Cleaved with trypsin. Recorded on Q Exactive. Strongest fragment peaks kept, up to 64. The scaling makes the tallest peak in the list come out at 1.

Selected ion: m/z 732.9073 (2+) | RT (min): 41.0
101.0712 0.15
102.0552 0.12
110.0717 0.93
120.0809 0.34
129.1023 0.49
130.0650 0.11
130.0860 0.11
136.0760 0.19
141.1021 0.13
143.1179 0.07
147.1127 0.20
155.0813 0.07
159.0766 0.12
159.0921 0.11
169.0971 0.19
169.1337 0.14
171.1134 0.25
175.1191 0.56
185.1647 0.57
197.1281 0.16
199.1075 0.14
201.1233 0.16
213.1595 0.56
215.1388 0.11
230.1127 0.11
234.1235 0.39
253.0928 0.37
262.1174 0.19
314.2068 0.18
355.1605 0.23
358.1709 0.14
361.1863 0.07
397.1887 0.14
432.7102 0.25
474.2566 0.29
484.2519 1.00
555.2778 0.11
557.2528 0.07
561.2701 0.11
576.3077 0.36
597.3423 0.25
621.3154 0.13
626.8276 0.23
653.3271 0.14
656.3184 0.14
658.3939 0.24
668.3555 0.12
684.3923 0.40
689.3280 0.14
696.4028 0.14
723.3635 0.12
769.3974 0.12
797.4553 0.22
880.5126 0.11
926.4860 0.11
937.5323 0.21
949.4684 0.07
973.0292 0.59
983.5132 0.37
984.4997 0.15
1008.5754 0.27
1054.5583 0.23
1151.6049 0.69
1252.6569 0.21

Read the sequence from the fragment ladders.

A precursor at m/z 732.9073 with charge 2+ means a neutral mass of 1463.800 Da.

The y series goes from the C-terminus, and its starting value is water plus a proton (19.018):
y1 175.1191: +156.1013 = R
y ion 484.2519: +309.1328 = a stretch of undetermined residues
y ion 597.3423: +113.0904 = L/I
y ion 696.4028: +99.0605 = V
y ion 797.4553: +101.0525 = T
y ion 926.4860: +129.0307 = E
y ion 983.5132: +57.0272 = G
y ion 1054.5583: +71.0451 = A
y ion 1151.6049: +97.0466 = P
y ion 1252.6569: +101.0520 = T
From the final y ion to the whole peptide (MH+): 212.15 = a gap consistent with L/I + V

From a start of one proton (1.007), the b ions read from the N-terminal end:
b2 213.1595: +212.1522 = a gap consistent with L/I + V
b3 314.2068: +101.0473 = T
b ion 668.3555: +354.1487 = a stretch of undetermined residues
b ion 769.3974: +101.0419 = T

Sequence with mass gaps: <gap 212.1522>TPAGETVL<gap 309.1328>R. Any L could be I.

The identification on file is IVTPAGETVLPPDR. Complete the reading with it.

Gap 212.1522 -> IV (212.152)
Gap 309.1328 -> PPD (309.132)
Peptide mass: 1463.798 Da (calculated).

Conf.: high
What each peak is:
immonium E: 102.0552
y1: 175.1191
a2: 185.1647
b2: 213.1595
b3: 314.2068
internal PAGE: 355.1605
y4: 484.2519
internal PAGETV: 555.2778
y11 2+: 576.3077
y5: 597.3423
y12 2+: 626.8276
b7: 668.3555
y6: 696.4028
b8: 769.3974
y7: 797.4553
y8: 926.4860
y9: 983.5132
y10: 1054.5583
y11: 1151.6049
y12: 1252.6569